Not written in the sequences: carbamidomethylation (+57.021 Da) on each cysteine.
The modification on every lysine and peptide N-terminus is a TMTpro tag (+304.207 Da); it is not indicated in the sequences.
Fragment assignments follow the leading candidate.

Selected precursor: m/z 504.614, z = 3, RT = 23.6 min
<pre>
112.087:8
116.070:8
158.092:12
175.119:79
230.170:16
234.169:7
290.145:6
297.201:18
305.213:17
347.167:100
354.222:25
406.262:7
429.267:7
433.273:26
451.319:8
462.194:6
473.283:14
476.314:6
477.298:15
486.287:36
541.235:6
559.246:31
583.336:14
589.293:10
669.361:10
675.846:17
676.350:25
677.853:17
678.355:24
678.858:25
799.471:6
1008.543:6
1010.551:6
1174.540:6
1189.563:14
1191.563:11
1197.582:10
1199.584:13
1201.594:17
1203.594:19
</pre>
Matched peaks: y1 (175.119), y2 (290.145), y3 (347.167), y4 (462.194), y5 (559.246), b3^2 (477.298), b5^2 (583.336), b7^2 (669.361), y1-NH3 (158.092), y5-H2O (541.235), imm(R-NH3) (112.087), intact tag (305.213)
Candidate sequences: {"SKEPDGDR": 0.99}
Molecular formula: C51[13C]14H108N14[15N]4O22 | Explained intensity: 43% | Cleavages seen: 5 of 7 | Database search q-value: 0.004 | From protein: CB1 cannabinoid receptor-interacting protein 1 (CNRIP1, Q96F85) | Measured neutral mass: 1510.820 Da

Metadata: Organism: Homo sapiens. Enzymatic digestion was performed using trypsin. Fragment spectra were generated by HCD and measured on Orbitrap Exploris 480.